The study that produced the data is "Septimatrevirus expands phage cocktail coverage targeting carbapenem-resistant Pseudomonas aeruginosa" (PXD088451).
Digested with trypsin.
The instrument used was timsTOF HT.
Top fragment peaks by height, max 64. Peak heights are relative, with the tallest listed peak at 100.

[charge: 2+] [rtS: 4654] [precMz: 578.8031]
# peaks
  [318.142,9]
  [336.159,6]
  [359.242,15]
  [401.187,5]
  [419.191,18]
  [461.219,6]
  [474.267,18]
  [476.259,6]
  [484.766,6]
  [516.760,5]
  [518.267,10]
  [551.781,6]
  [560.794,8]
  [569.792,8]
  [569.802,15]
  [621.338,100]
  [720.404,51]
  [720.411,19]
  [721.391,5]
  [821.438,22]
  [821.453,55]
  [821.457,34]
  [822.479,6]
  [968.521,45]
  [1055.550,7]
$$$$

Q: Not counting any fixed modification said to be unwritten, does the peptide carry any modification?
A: The answer is no.

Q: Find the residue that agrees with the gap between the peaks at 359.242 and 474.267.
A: gap=115.025; residue=aspartate (D); residue mass=115.027

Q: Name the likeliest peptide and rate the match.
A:
* TSFTVFDLAR	secure

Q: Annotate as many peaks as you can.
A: 359.242 (y3 +LAR); 474.267 (y4 +D); 621.338 (y5 +F); 720.404 (y6 +V); 821.453 (y7 +T); 968.521 (y8 +F); 484.766 (y8(2+)); 1055.550 (y9 +S); 336.159 (b3 +TSF); 476.259 (y8-NH3(2+)); 318.142 (b3-H2O); 419.191 (b4-H2O); 518.267 (b5-H2O); 569.802 (precursor-H2O(2+))

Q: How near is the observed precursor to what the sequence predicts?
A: The deviation from the calculated m/z of 578.8035 is -0.7 ppm.